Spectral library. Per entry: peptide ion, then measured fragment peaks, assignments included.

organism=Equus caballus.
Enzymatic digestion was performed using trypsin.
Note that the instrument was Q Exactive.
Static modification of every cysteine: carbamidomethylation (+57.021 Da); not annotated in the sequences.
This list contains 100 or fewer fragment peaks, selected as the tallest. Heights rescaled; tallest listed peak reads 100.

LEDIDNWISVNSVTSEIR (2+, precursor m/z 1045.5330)
138.055 45
159.092 18 immonium W
175.119 43 y_1
183.113 7 int. IS-H2O
201.124 23 int. IS
204.087 16
215.139 22 a_2
229.119 13 int. DI
243.134 24 b_2
288.203 31 y_2
343.162 14 int. IDN
358.161 50 b_3
416.156 14 int. DNW
605.325 20 y_5
656.327 12
791.423 12 y_7
905.469 42 y_8
1004.534 14 y_9
1091.569 100 y_10
1204.655 52 y_11
1390.731 15 y_12
1619.792 16 y_14
Probability correct: 0.90

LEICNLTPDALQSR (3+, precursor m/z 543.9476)
130.065 3
130.086 5
131.118 1
133.043 4 immonium C(cam)
136.076 12
147.113 15
155.081 1
156.102 2
157.097 4
157.134 2
158.092 4 y_1-NH3
159.092 2
170.097 10
171.113 5
173.129 2
175.119 16 y_1
182.093 2
183.113 4
185.092 3
185.128 4
186.112 4
186.123 2
187.071 1
197.128 3
199.119 9
200.139 12
201.124 4
203.139 36
207.113 1
211.108 3
211.144 2
213.087 8
213.124 13
215.139 13 a_2
228.134 23
235.108 2
239.114 2
240.102 3
240.134 11
243.119 2
243.134 18 b_2
251.121 3
258.145 11
266.186 5
269.124 3
274.122 3
275.081 7
276.155 9
282.145 3
283.144 2
284.124 7 int. PDA
284.196 6
287.136 2
295.129 2
300.156 3 int. DAL
300.192 23
315.166 3
316.223 10
318.166 3
324.191 2
333.177 3
341.218 15
342.166 2
343.144 2
355.175 2
356.218 3 b_3
373.183 2 y_3-NH3
388.165 6 int. ICN
389.240 2
390.210 4 y_3
397.209 2 int. PDAL
400.223 4
413.240 4
432.173 2
456.293 2
470.262 5
482.135 2
487.230 3
488.272 100
489.230 2
503.293 4 y_4
507.779 1
513.775 1
574.331 20 y_5
602.300 3 a_5
630.295 4 b_5
647.331 2
653.377 5
689.358 11 y_6
740.410 8
742.383 2
744.383 4
769.379 10 y_7-NH3
786.411 26 y_7
865.431 2
887.477 6
1085.591 19
1087.598 2
Probability correct: 0.99

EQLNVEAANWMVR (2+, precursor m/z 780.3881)
130.065 5
130.086 7
133.043 3
136.076 17
141.102 3
147.076 21
147.113 9
158.092 7 y_1-NH3
159.092 12 immonium W
169.097 4
175.119 56 y_1
183.113 11
186.124 19 int. NV-CO
195.077 8
197.129 6
200.140 5 int. LN-CO
201.124 8
212.103 20
214.119 12 int. NV
223.071 10
225.124 6
228.134 52 int. LN
240.098 93 b_2-H2O
242.149 6 int. QL
243.117 5
257.161 5 y_2-NH3
258.109 66 b_2
270.144 5
274.187 10 y_2
282.181 13
283.144 6
308.160 8
312.156 5
325.188 17
327.203 9 int. LNV
336.156 7
339.167 9
343.161 5 int. NVE
353.182 34 b_3-H2O
371.138 5
371.192 9 b_3
372.166 5 int. ANW
405.176 6
405.228 13 y_3
411.223 5
420.210 6
422.204 18
439.226 6
440.215 6
450.198 6
467.224 12 b_4-H2O
468.207 8 b_4-NH3
486.292 6
521.271 5
566.294 16 b_5-H2O
574.282 5 y_4-NH3
591.309 13 y_4
688.315 4
705.351 15 y_5
723.329 14
724.346 20
776.387 34 y_6
847.425 67 y_7
958.459 10 y_8-H2O
976.467 100 y_8
986.449 6
1075.536 34 y_9
1172.556 9 y_10-NH3
1189.579 51 y_10
1302.663 32 y_11
Probability correct: 0.99

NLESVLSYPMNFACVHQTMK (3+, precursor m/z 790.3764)
130.065 8
130.087 9 y_1-NH3
136.076 47 immonium Y
138.092 6
141.102 13
147.113 16 y_1
153.102 15
155.118 19
159.092 7
159.113 12 int. SV-CO
169.097 6 int. SV-H2O
170.097 13
175.119 6
183.113 28
187.108 16 int. SV
199.071 8 int. ES-H2O
199.181 4
200.140 100 a_2
201.106 13 int. PM-CO
207.113 8
211.108 16 b_2-NH3
217.083 6 int. ES
217.098 4
223.108 10 int. SY-CO
228.135 52 b_2
229.101 10 int. PM
243.117 7
243.134 5 int. LE
251.103 5 int. SY
252.135 5
266.126 5 int. HQ
278.154 5 y_2
282.181 7 int. SVL-H2O
283.141 5
298.140 21 int. ESV-H2O
300.192 13 int. SVL
304.130 4
312.155 6
316.150 5 int. ESV
322.139 7
323.140 8
324.143 9
339.166 4 b_3-H2O
340.150 8 b_3-NH3
343.142 15 int. PMN
344.196 3
346.177 4
349.172 5
350.176 5
357.177 20 b_3
369.214 8
379.201 10 y_3
399.188 4
409.172 4
411.224 6
426.199 12 b_4-H2O
462.216 4
482.170 4
491.248 4
507.260 10 y_4
525.268 6 b_5-H2O
596.263 2
644.319 21 y_5
734.282 5
735.370 10
743.391 5 b_7
748.384 4
903.419 9 y_7
957.409 4
974.454 17 y_8
1085.460 4
1121.521 8 y_9
1186.519 3
1235.566 9 y_10
1367.606 4
1463.660 25 y_12
Probability correct: 0.99